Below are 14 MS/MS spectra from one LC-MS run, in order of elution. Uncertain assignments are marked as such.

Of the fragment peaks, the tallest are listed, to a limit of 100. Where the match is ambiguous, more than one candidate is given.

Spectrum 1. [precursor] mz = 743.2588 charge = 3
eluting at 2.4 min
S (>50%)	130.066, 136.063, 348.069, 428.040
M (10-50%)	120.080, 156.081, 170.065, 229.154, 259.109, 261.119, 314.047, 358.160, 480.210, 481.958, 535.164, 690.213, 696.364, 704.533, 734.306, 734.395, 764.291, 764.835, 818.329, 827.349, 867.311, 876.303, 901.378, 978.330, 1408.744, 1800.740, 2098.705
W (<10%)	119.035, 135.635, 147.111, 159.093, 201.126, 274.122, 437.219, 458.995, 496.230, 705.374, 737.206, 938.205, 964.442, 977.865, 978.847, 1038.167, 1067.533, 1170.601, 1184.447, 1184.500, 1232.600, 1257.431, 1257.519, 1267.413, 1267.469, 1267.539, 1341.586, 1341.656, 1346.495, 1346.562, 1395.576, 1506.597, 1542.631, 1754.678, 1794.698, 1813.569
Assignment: no reliable match

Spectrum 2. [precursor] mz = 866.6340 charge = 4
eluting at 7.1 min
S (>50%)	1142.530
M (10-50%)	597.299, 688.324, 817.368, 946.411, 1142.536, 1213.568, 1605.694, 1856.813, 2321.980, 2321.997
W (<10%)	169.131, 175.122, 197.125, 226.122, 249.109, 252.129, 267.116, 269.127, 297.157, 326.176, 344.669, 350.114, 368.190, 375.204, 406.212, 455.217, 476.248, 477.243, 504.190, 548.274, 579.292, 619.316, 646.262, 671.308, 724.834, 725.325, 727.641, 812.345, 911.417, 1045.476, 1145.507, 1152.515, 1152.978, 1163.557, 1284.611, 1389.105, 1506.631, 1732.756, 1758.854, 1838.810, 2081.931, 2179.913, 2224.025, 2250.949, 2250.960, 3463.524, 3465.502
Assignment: EREVT(ph)PEANREDVPAT(ph)PGAAAPVEEPDTAER
Probability: 90%
Not ruled out: none in contention
Explained peaks: 175.12 -> y1; 269.13 -> b2-NH3; 297.16 -> int PGAA; 344.67 -> y6 2+; 350.11 -> int PAT(ph); 375.20 -> y3; 455.22 -> int PVEE; 476.25 -> y4; 504.19 -> int PAT(ph)PG; 597.30 -> b5-H3PO4; 671.31 -> y6-NH3; 688.32 -> y6; 817.37 -> y7; 946.41 -> y8; 1045.48 -> y9; 1142.53 -> y10; 1152.98 -> b21-NH3 2+; 1213.57 -> y11; 1284.61 -> y12; 1506.63 -> b12; 1605.69 -> b13; 1856.81 -> b16-H3PO4; 2081.93 -> b19-H3PO4; 2179.91 -> b19; 2224.03 -> b21-H3PO4; 2250.95 -> b20; 2321.98 -> b21; 3463.52 -> prec

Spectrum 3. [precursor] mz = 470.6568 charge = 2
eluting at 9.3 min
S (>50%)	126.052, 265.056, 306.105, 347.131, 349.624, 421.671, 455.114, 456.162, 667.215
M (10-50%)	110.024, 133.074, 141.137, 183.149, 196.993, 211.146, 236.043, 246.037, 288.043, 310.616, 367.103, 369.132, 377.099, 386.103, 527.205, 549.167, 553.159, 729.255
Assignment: no peptide assigned

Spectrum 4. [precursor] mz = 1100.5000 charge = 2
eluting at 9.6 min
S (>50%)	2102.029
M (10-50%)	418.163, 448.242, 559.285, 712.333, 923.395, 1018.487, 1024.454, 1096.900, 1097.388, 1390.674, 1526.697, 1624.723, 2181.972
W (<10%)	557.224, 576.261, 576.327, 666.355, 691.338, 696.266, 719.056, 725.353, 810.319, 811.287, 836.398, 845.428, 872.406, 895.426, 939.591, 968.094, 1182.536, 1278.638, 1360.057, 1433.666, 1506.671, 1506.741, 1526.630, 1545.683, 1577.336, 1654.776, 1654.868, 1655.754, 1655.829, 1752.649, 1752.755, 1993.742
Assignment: RSNS(ph)AVDIASTPTEDQPGFK
Probability: 45%
Not ruled out: RS(ph)NSAVDIASTPTEDQPGFK (40%)
Localization is not certain.
Explained peaks for the leading candidate: 559.29 -> y5-NH3; 691.34 -> y6; 712.33 -> b7-H3PO4; 810.32 -> b7; 923.40 -> b8; 1018.49 -> y9; 1182.54 -> b11; 1390.67 -> y13; 1526.70 -> b15-H3PO4; 1654.78 -> b16-H3PO4; 1752.76 -> b16

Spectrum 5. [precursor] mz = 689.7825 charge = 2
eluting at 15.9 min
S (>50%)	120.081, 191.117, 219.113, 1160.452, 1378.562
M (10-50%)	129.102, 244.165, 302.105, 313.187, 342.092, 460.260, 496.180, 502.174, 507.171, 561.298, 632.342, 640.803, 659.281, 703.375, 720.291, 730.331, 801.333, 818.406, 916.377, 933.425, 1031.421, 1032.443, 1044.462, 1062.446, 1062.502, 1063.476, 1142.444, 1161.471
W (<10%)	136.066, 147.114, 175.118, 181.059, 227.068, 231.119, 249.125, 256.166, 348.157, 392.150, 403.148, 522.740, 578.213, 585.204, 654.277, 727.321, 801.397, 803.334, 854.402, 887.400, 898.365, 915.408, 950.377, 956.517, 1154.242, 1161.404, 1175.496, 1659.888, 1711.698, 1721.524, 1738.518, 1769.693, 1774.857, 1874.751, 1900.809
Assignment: AFEDDAATFS(ph)PK
Probability: 99%
Not ruled out: none in contention
Explained peaks: 120.08 -> imm(F); 129.10 -> y1-H2O; 147.11 -> y1; 191.12 -> a2; 219.11 -> b2; 244.17 -> y2; 249.13 -> int TF; 313.19 -> y3-H3PO4; 348.16 -> b3; 392.15 -> int FED; 460.26 -> y4-H3PO4; 507.17 -> int FEDD; 561.30 -> y5-H3PO4; 578.21 -> b5; 632.34 -> y6-H3PO4; 640.80 -> prec-H3PO4 2+; 659.28 -> y5; 703.38 -> y7-H3PO4; 720.29 -> b7; 730.33 -> y6; 803.33 -> b8-H2O; 818.41 -> y8-H3PO4; 898.37 -> y8-H2O; 916.38 -> y8; 933.43 -> y9-H3PO4; 950.38 -> b9-H2O; 1031.42 -> y9; 1142.44 -> y10-H2O; 1160.45 -> y10; 1378.56 -> prec

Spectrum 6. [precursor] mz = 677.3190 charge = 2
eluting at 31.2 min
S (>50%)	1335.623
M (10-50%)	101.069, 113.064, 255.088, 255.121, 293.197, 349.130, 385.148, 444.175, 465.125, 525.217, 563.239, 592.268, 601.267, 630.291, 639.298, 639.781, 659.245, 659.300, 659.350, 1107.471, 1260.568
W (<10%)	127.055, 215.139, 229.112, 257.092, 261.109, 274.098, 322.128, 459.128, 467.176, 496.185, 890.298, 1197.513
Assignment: none found

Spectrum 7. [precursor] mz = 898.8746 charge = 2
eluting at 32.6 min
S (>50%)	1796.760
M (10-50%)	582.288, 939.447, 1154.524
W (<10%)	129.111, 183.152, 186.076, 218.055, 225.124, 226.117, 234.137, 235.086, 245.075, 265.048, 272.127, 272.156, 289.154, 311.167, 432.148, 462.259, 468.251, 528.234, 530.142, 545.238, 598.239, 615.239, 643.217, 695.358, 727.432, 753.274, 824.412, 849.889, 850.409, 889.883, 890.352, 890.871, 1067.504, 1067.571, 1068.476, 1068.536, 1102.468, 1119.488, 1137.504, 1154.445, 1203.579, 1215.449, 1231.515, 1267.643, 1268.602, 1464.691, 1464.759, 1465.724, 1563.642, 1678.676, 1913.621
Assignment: SM(ox)S(ph)QLSQDEINSFSK
Probability: 50%
Not ruled out: S(ph)M(ox)SQLSQDEINSFSK (45%)
Localization is not certain.
Explained peaks for the leading candidate: 432.15 -> b4-H3PO4; 468.25 -> y4; 530.14 -> b4; 545.24 -> b5-H3PO4; 582.29 -> y5; 643.22 -> b5; 824.41 -> y7; 849.89 -> prec-H3PO4 2+; 889.88 -> prec-H2O 2+; 890.35 -> prec-NH3 2+; 939.45 -> y8; 1067.50 -> y9; 1137.50 -> y10-NH3; 1154.52 -> y10; 1215.45 -> b10; 1231.52 -> b11-H3PO4; 1464.69 -> y13-H3PO4

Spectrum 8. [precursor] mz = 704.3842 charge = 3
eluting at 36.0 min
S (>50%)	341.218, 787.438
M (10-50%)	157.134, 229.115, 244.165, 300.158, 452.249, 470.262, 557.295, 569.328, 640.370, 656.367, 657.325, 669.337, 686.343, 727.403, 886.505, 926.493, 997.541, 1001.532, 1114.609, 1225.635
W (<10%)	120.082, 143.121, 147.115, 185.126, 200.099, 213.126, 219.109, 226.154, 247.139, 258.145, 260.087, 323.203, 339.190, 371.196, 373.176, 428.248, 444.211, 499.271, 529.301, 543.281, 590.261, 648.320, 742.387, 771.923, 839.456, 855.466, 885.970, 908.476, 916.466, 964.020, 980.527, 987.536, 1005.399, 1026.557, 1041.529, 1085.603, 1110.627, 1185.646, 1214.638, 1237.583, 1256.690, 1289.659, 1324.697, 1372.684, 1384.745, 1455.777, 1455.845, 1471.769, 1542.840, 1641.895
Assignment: ALDSGIVAQAALDVFAVEPPK
Probability: 99%
Not ruled out: none in contention
Explained peaks: 120.08 -> imm(F); 147.12 -> y1; 157.13 -> a2; 185.13 -> b2; 226.15 -> y2-H2O; 244.17 -> y2; 258.15 -> int SGI; 260.09 -> int DSG; 300.16 -> b3; 341.22 -> y3; 371.20 -> int AALD; 444.21 -> b5; 452.25 -> y4-H2O; 470.26 -> y4; 529.30 -> a6; 557.30 -> b6; 569.33 -> y5; 640.37 -> y6; 656.37 -> b7; 727.40 -> b8; 787.44 -> y7; 855.47 -> b9; 886.51 -> y8; 908.48 -> b10-H2O; 926.49 -> b10; 964.02 -> y19 2+; 997.54 -> b11; 1001.53 -> y9; 1110.63 -> b12; 1114.61 -> y10; 1185.65 -> y11; 1225.64 -> b13; 1256.69 -> y12; 1324.70 -> b14; 1384.75 -> y13; 1455.78 -> y14; 1471.77 -> b15; 1542.84 -> b16; 1641.90 -> b17

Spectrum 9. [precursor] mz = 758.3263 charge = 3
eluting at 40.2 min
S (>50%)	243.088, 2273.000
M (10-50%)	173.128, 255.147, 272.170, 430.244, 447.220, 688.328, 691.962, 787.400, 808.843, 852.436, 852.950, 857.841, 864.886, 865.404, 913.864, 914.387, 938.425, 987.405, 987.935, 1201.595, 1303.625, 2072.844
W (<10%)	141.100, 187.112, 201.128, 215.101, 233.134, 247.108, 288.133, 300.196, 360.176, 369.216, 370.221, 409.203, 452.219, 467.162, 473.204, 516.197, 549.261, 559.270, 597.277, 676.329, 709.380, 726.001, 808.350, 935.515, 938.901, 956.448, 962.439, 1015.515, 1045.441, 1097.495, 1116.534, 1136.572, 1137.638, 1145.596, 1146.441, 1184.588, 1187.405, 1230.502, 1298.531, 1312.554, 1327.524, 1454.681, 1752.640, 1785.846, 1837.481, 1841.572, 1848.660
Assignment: TVVM(ox)IDS(ph)DDEREVEESAPR
Probability: 99%
Not ruled out: none in contention
Explained peaks: 173.13 -> a2; 255.15 -> y2-NH3; 272.17 -> y2; 300.20 -> b3; 430.24 -> y4; 447.22 -> b4; 688.33 -> y6; 787.40 -> y7; 808.35 -> y14-H3PO4 2+; 808.84 -> b14-H3PO4 2+; 857.84 -> b14 2+; 864.89 -> y15-H3PO4 2+; 913.86 -> y15 2+; 987.41 -> y16 2+; 987.94 -> y17-H3PO4 2+; 1201.60 -> y10; 2072.84 -> y17

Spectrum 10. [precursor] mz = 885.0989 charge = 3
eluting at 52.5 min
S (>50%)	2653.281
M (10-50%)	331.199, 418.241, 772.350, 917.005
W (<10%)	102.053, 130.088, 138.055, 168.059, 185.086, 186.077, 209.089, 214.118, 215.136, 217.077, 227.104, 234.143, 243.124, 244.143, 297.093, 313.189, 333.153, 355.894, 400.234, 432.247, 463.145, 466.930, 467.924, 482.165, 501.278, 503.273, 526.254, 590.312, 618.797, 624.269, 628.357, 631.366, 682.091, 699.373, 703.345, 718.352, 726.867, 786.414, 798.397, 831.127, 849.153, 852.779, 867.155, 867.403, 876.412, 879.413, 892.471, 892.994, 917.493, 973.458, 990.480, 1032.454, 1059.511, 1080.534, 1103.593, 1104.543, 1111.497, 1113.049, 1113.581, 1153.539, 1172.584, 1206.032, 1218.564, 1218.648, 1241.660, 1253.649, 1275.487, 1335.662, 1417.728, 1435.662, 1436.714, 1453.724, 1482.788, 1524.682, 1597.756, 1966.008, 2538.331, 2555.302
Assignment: RSSLGSDS(ph)PLRQADISALESATPSK
Probability: 98%
Not ruled out: none in contention
Explained peaks: 130.09 -> y1-NH3; 214.12 -> b4-NH3 2+; 234.14 -> y2; 244.14 -> b2; 313.19 -> y3-H2O; 331.20 -> y3; 432.25 -> y4; 501.28 -> b5; 503.27 -> y5; 590.31 -> y6; 618.80 -> b11 2+; 703.35 -> b7; 718.35 -> b13 2+; 726.87 -> b14-H3PO4 2+; 772.35 -> b8-H3PO4; 867.40 -> b16-NH3 2+; 879.41 -> prec-NH3 3+; 892.47 -> y17 2+; 1103.59 -> y11; 1113.05 -> b22-H3PO4 2+; 1153.54 -> b22-NH3 2+; 1218.56 -> b11-H2O; 1417.73 -> y14; 1435.66 -> b13; 1966.01 -> b19-H3PO4; 2653.28 -> prec

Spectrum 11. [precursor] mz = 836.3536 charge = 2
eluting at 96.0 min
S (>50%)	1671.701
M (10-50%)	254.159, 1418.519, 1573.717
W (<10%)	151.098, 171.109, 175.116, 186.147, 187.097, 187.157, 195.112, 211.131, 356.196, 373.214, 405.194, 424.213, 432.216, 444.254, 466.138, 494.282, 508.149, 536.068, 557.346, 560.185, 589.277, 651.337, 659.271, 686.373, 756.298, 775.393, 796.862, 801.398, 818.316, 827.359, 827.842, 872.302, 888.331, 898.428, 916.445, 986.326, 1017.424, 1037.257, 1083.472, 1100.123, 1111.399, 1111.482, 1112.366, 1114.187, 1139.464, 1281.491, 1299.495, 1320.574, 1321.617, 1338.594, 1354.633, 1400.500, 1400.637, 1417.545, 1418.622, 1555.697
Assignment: RPGYDS(ph)DDELAPTR
Probability: 95%
Not ruled out: none in contention
Explained peaks: 175.12 -> y1; 254.16 -> b2; 356.20 -> y3-NH3; 373.21 -> y3; 444.25 -> y4; 557.35 -> y5; 589.28 -> b5; 686.37 -> y6; 801.40 -> y7; 827.36 -> prec-H2O 2+; 827.84 -> prec-NH3 2+; 888.33 -> b8-H3PO4; 898.43 -> y8-H2O; 916.45 -> y8; 986.33 -> b8; 1281.49 -> b11-H2O; 1299.50 -> b11; 1320.57 -> y12-H3PO4; 1400.50 -> y12-H2O; 1418.52 -> y12; 1671.70 -> prec

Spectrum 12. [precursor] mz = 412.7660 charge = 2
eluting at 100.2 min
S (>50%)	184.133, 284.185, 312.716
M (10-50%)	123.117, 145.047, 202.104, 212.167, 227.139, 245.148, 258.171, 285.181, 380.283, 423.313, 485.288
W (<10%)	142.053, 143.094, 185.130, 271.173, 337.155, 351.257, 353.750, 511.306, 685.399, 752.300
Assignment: no reliable match

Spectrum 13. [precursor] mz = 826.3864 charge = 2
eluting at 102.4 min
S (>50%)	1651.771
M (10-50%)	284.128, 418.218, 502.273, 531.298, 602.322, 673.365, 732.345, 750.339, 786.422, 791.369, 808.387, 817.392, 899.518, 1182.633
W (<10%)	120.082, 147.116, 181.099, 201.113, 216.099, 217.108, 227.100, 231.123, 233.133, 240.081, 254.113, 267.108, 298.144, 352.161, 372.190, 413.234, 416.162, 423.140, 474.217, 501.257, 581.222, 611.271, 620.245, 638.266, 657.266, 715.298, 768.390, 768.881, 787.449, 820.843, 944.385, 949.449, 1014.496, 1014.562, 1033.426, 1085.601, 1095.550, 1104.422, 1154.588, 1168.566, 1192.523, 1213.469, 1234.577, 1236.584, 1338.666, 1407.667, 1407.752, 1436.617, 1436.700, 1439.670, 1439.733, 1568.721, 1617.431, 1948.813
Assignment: QSSS(ph)PADLLAAINER
Probability: 75%
Not ruled out: QSS(ph)SPADLLAAINER (20%)
Localization is not certain.
Explained peaks for the leading candidate: 216.10 -> b2; 284.13 -> int PAD; 531.30 -> y4; 602.32 -> y5; 673.37 -> y6; 817.39 -> prec-H2O 2+; 899.52 -> y8; 1014.56 -> y9; 1033.43 -> b10-NH3; 1085.60 -> y10; 1182.63 -> y11; 1234.58 -> b12; 1436.70 -> y13; 1651.77 -> prec

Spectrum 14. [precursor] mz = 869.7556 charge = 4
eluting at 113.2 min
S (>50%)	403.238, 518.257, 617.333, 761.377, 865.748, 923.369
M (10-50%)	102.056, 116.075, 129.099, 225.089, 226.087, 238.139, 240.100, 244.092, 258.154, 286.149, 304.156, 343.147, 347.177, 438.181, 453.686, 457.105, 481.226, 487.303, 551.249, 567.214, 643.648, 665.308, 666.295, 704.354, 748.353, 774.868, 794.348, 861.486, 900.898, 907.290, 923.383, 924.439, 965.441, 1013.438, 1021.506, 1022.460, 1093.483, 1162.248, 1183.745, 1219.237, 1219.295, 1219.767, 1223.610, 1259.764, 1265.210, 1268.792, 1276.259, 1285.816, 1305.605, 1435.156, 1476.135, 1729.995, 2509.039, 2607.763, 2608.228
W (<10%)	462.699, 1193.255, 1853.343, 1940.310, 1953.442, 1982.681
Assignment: no reliable match

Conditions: The study looks for phosphoproteins that act downstream of SnRK2 protein kinases in abscisic acid (ABA) signalling in the moss Physcomitrella patens. Phosphoproteomes of a SnRK2 quadruple knockout mutant were measured by label-free LC-MS/MS, presumably alongside wild type. Sample details: organism: Physcomitrella patens. Digestion protease: trypsin. The data come from TripleTOF 5600.